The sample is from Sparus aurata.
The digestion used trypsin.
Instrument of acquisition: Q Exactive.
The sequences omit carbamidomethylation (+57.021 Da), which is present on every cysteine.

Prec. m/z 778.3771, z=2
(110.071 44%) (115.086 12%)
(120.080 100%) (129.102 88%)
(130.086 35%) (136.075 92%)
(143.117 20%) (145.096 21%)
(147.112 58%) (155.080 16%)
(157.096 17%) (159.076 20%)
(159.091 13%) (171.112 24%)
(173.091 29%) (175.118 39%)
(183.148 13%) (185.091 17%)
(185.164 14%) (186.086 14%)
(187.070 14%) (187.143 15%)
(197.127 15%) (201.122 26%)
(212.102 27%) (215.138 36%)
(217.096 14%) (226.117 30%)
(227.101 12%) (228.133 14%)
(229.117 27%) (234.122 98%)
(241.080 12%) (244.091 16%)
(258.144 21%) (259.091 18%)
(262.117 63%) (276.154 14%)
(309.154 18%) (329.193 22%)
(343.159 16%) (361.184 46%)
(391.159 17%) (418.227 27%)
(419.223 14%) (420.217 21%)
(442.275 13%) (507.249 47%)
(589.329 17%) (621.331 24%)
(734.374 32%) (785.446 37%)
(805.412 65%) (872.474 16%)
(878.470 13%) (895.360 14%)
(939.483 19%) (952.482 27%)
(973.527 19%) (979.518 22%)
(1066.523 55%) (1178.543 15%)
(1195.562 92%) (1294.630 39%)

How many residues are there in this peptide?
A total of 14 residues.

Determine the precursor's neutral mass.
It comes to 1554.740 Da, via (m/z − 1.00728) × 2.

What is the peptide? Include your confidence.
NFVENFANISGTSR, probability 0.99

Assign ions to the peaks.
m/z 175.118: y1+
m/z 420.217: y4+
m/z 507.249: y5+
m/z 734.374: y7+
m/z 805.412: y8+
m/z 952.482: y9+
m/z 1066.523: y10+
m/z 1195.562: y11+
m/z 1294.630: y12+
m/z 262.117: b2+
m/z 361.184: b3+
m/z 1178.543: y11-NH3+
m/z 234.122: a2+
m/z 258.144: internal ISG
m/z 343.159: internal VEN
m/z 391.159: internal ENF
m/z 120.080: imm F

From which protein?
Elongator complex protein 2 (ELP2, A0A671UKB2), residues 469 to 482.

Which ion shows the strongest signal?
At m/z 120.080: imm F, corresponding to the immonium ion of phenylalanine.

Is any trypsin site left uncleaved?
Missed cleavages: none.

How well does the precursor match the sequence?
Theoretical m/z = 778.3786, thus error = -1.9 ppm.